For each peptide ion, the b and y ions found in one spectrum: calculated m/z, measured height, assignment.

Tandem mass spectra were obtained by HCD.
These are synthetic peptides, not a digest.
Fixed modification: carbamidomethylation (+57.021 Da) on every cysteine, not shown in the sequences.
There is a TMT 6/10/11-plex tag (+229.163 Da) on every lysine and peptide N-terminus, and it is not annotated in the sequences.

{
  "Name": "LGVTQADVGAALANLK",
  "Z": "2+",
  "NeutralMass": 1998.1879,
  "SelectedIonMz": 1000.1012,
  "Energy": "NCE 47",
  "peakList": [[343.254, 569, "b1"], [376.276, 420, "y1"], [400.276, 999, "b2"], [489.360, 140, "y2"], [499.344, 440, "b3"], [600.392, 170, "b4"], [603.403, 80, "y3"], [674.440, 70, "y4"], [728.450, 130, "b5"], [787.524, 20, "y5"], [799.488, 60, "b6"], [858.561, 20, "y6"], [914.514, 290, "b7"], [986.620, 20, "y8"], [1013.583, 40, "b8"], [1070.604, 60, "b9"], [1141.641, 40, "b10"], [1212.679, 20, "b11"]]
}

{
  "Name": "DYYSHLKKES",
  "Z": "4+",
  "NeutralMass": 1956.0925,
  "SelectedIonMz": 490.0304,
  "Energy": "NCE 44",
  "peakList": [[106.050, 10, "y1"], [345.197, 999, "b1"], [400.589, 30, "y6 3+"], [448.211, 40, "b5 2+"], [455.924, 20, "b7 3+"], [475.308, 290, "y4 2+"], [508.260, 629, "b2"], [531.850, 340, "y5 2+"], [592.350, 110, "y3"], [600.379, 80, "y6 2+"], [643.895, 50, "y7 2+"], [671.324, 250, "b3"], [758.356, 230, "b4"], [895.415, 20, "b5"]]
}

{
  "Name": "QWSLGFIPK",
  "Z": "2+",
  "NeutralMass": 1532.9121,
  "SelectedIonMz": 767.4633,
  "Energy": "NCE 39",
  "peakList": [[358.229, 420, "b1"], [376.276, 110, "y1"], [473.328, 999, "y2"], [544.308, 110, "b2"], [586.413, 70, "y3"], [631.340, 130, "b3"], [733.481, 20, "y4"], [744.424, 60, "b4"], [790.502, 60, "y5"], [801.446, 100, "b5"], [903.586, 20, "y6"], [948.514, 140, "b6"], [990.619, 20, "y7"], [1061.598, 70, "b7"], [1176.698, 20, "y8"]]
}

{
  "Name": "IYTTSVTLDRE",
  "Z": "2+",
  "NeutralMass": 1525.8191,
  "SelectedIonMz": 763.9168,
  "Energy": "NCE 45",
  "peakList": [[148.060, 50, "y1"], [304.162, 999, "y2"], [343.254, 679, "b1"], [419.188, 70, "y3"], [506.318, 350, "b2"], [532.273, 60, "y4"], [607.365, 220, "b3"], [633.320, 60, "y5"], [690.390, 150, "b10 2+"], [708.413, 240, "b4"], [732.389, 60, "y6"], [795.445, 340, "b5"], [819.421, 50, "y7"], [894.513, 60, "b6"], [920.468, 40, "y8"], [995.561, 30, "b7"], [1021.516, 60, "y9"], [1184.579, 80, "y10"], [1223.672, 30, "b9"]]
}

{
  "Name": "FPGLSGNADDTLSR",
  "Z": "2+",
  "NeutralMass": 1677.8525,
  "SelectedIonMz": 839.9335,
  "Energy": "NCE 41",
  "peakList": [[175.119, 480, "y1"], [262.151, 130, "y2"], [375.235, 110, "y3"], [377.239, 749, "b1"], [474.291, 40, "b2"], [476.283, 999, "y4"], [531.313, 190, "b3"], [591.310, 539, "y5"], [644.397, 160, "b4"], [706.337, 60, "y6"], [731.429, 70, "b5"], [777.374, 60, "y7"], [788.450, 50, "b6"], [891.417, 30, "y8"], [902.493, 60, "b7"], [948.438, 70, "y9"], [973.530, 10, "b8"], [1035.470, 100, "y10"], [1088.557, 20, "b9"], [1148.554, 30, "y11"], [1203.584, 40, "b10"], [1205.576, 70, "y12"], [1302.628, 220, "y13"]]
}

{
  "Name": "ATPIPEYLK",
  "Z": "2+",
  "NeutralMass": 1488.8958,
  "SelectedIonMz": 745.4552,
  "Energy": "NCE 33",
  "peakList": [[301.207, 350, "b1"], [376.276, 260, "y1"], [402.255, 639, "b2"], [439.763, 80, "y5 2+"], [489.360, 130, "y2"], [499.308, 20, "b3"], [595.355, 20, "y8 2+"], [612.392, 440, "b4"], [652.423, 190, "y3"], [781.466, 30, "y4"], [838.487, 100, "b6"], [878.518, 999, "y5"], [991.603, 40, "y6"], [1001.551, 80, "b7"], [1088.655, 559, "y7"], [1114.635, 60, "b8"], [1189.703, 150, "y8"]]
}

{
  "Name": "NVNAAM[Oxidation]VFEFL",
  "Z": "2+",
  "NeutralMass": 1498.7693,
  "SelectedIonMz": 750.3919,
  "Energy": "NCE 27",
  "peakList": [[132.102, 122, "y1"], [279.170, 815, "y2"], [408.213, 61, "y3"], [443.282, 41, "b2"], [555.281, 61, "y4"], [557.324, 82, "b3"], [628.362, 184, "b4"], [699.399, 428, "b5"], [846.434, 999, "b6"], [945.503, 897, "b7"], [1092.571, 224, "b8"], [1221.614, 448, "b9"]]
}

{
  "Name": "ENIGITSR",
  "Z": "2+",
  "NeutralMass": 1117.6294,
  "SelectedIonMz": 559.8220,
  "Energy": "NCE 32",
  "peakList": [[175.119, 999, "y1"], [262.151, 100, "y2"], [359.213, 330, "b1"], [363.199, 80, "y3"], [473.256, 310, "b2"], [476.283, 50, "y4"], [533.304, 290, "y5"], [586.340, 290, "b3"], [643.361, 939, "b4"], [646.388, 210, "y6"], [756.445, 939, "b5"], [760.431, 599, "y7"], [857.493, 450, "b6"], [944.525, 509, "b7"]]
}